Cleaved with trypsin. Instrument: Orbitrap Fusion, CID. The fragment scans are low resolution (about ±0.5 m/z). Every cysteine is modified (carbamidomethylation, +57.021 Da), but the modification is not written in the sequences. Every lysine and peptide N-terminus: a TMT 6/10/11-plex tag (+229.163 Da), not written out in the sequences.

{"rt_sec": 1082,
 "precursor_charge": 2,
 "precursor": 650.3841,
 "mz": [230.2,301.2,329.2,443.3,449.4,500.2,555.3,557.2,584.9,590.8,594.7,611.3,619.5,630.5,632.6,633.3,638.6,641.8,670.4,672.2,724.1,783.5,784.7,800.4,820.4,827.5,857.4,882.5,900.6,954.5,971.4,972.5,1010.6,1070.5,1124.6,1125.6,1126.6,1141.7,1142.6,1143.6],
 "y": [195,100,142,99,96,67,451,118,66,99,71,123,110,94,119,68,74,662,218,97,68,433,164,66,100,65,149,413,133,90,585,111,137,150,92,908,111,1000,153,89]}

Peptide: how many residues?
A total of 10 residues.

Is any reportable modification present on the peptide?
The answer is no.

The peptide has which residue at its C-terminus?
Arginine [R].

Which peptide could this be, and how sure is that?
VNGGLLVQDR
P(correct): 99%
Could also be: none

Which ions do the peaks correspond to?
- a1, 301.2
- b1, 329.2
- b2, 443.3
- b4, 557.2
- precursor-H2O++, 641.8
- b5, 670.4
- b6, 783.5
- y7, 800.4
- y8, 857.4
- b7, 882.5
- y9-NH3, 954.5
- y9, 971.4
- y9 iso1, 972.5
- b8, 1010.6
- b9, 1125.6
- b9 iso1, 1126.6

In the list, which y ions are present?
y7, y8 and y9.